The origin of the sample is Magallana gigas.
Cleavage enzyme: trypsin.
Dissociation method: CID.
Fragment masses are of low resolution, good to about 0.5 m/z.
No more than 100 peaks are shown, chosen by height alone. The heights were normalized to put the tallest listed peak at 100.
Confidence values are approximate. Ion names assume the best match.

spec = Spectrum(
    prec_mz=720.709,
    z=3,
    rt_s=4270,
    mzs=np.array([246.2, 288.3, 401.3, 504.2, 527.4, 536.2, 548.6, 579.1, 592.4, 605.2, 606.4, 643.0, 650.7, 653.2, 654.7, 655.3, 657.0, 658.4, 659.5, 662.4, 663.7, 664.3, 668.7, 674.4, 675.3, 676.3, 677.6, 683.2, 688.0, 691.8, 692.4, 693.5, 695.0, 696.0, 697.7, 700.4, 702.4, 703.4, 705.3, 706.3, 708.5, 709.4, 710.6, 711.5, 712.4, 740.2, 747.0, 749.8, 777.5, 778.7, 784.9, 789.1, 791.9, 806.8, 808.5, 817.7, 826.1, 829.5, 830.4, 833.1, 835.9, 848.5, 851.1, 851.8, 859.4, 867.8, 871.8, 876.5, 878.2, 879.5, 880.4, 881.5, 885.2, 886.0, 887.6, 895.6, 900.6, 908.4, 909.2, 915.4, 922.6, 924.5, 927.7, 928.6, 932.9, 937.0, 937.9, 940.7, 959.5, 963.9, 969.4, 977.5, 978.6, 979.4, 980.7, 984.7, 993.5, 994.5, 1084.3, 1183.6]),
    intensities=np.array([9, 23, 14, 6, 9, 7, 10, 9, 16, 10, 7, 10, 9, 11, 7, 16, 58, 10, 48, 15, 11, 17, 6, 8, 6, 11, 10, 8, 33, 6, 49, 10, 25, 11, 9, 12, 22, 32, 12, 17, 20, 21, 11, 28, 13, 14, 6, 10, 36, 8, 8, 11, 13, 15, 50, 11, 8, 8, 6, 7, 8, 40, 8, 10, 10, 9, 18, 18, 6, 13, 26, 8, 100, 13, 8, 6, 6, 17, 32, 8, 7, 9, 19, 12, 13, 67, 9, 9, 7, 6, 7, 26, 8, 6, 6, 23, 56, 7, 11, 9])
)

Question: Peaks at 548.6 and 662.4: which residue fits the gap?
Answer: The observed gap, 113.8, agrees with the residue mass of asparagine (N), 114.0.

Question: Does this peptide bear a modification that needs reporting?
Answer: None to report.

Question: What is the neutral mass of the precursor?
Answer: First m/z − 1.00728, then × 3: 2159.105 Da.

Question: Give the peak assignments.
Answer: y2 at 288.3; y3 at 401.3; b5 at 527.4; y4 at 548.6; b11++ at 592.4; b12++ at 657.0; y17+++ at 659.5; y5 at 662.4; b13++ at 692.4; b7-H2O at 703.4; y6 at 777.5; y6 13C at 778.7; y13++ at 789.1; y14++ at 817.7; y7 at 848.5; b16++ at 880.4; y16++ at 924.5; b17++ at 937.0; y8-H2O at 959.5; y8 at 977.5; y8 13C at 978.6; b18++ at 993.5; b11 at 1183.6

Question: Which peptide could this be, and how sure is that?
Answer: IAQITGHTFDVEADNFLLR
P(correct): 99%
Competing matches: none

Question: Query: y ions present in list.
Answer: y2, y3, y4, y5, y6, y7, y8, y13, y14, y16 and y17.

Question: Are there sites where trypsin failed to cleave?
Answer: The peptide contains none.

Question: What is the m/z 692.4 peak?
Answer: m/z 692.4 is identified as b13++, representing the first 13 residues (IAQITGHTFDVEA), charge 2+.

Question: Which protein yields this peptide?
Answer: AAA+ ATPase domain-containing protein (A0A8W8J9Y7), residues 1469 to 1487; number of other genes with the same peptide: 1.